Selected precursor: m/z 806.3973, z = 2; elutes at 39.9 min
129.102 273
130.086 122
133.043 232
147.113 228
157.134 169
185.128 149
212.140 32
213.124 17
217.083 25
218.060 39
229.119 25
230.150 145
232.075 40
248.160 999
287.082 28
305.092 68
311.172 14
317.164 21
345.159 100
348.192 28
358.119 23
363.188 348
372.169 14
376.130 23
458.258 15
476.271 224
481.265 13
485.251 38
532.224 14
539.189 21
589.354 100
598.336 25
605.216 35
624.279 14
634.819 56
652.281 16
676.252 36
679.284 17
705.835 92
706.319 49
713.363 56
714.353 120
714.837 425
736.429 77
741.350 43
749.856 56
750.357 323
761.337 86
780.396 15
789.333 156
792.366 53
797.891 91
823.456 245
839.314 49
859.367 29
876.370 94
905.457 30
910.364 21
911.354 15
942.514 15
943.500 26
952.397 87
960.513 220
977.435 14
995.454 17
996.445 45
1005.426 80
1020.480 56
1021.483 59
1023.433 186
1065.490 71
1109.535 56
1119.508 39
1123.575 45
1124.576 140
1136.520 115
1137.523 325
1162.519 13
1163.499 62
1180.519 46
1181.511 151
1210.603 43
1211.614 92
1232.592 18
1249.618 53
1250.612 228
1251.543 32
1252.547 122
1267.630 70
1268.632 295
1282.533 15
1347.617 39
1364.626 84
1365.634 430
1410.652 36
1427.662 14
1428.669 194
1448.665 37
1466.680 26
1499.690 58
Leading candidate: IAC[+57.0215]GSYHSFIIDTK 99%
Theoretical neutral mass: 1610.7763 Da
Precursor error: +2.3 ppm
Explained intensity: 55%
Backbone bonds with an ion: 13 of 13
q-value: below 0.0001
Taxon: Sordaria macrospora
Measured neutral mass: 1610.780 Da
Fragment ions:
- y1, 147.113
- y2, 248.160
- y3, 363.188
- y4, 476.271
- y5, 589.354
- y6, 736.429
- y7, 823.456
- y8, 960.513
- y9, 1123.575
- y10, 1210.603
- y11, 1267.630
- y12, 1427.662
- y13++, 749.856
- b2, 185.128
- b3, 345.159
- b6, 652.281
- b7, 789.333
- b8, 876.370
- b9, 1023.433
- b10, 1136.520
- b12, 1364.626
- y1-H2O, 129.102
- y1-NH3, 130.086
- y2-H2O, 230.150
- y4-H2O, 458.258
- y8-H2O, 942.514
- y11-NH3, 1250.612
- b9-H2O, 1005.426
- a2, 157.134
- a3, 317.164
- a6, 624.279
- a7, 761.337
- int. DT, 217.083
- int. C[+57.0215]G, 218.060
- int. ID, 229.119
- int. AC[+57.0215], 232.075
- int. C[+57.0215]GS-H2O, 287.082
- int. C[+57.0215]GS, 305.092
- int. SFI, 348.192
- int. HSF, 372.169
- int. AC[+57.0215]GS, 376.130
- int. HSFI, 485.251
- Imm-C(cam), 133.043

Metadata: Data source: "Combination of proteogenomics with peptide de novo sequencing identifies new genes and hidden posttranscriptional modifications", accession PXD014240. The sample was sourced from Sordaria macrospora. Recorded for this sample: strain: R19027 (wild type); genotype: wild type; genome: PRJNA391581; material: mycelium; time: 7 days; medium: BMM liquid medium; method: trypsin digestion, pH 8. Digestion enzyme: trypsin.